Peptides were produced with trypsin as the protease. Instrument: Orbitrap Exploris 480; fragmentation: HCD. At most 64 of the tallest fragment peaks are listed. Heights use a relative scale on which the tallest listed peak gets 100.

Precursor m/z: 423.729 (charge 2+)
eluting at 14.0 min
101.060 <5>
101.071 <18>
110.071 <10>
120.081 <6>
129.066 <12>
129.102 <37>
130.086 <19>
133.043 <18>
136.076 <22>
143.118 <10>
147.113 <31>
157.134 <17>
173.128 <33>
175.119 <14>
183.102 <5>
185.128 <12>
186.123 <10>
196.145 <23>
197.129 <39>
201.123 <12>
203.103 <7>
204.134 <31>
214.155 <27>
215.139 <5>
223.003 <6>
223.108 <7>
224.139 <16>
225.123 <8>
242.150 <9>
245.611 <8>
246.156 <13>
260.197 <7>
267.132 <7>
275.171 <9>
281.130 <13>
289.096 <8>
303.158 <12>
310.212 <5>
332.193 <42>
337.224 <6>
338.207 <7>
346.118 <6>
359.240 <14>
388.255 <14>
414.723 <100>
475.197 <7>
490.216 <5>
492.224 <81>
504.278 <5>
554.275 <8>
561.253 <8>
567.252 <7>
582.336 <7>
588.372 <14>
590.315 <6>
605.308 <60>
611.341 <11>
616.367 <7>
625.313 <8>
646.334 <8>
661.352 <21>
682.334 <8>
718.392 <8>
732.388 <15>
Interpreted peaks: 147.11 [y1 +K], 204.13 [y2 +G], 275.17 [y3 +A], 332.19 [y4 +G], 492.22 [y5 +C[+57.0215]], 605.31 [y6 +L], 303.16 [y6(2+)], 718.39 [y7 +L], 242.15 [b2 +QL], 129.10 [y1-H2O], 130.09 [y1-NH3], 186.12 [y2-H2O], 475.20 [y5-NH3], 224.14 [b2-H2O], 225.12 [b2-NH3], 337.22 [b3-H2O], 338.21 [b3-NH3], 554.28 [b5-H2O], 625.31 [b6-H2O], 682.33 [b7-H2O], 101.07 [a1], 214.16 [a2], 414.72 [precursor-H2O(2+)], 129.07 [internal GA], 289.10 [internal C[+57.0215]GA], 346.12 [internal C[+57.0215]GAG], 133.04 [immonium C(cam)]
Putative peptide: QLLC[+57.0215]GAGK
Conf.: 0.50
Could also be: QLIC[+57.0215]GAGK (0.50)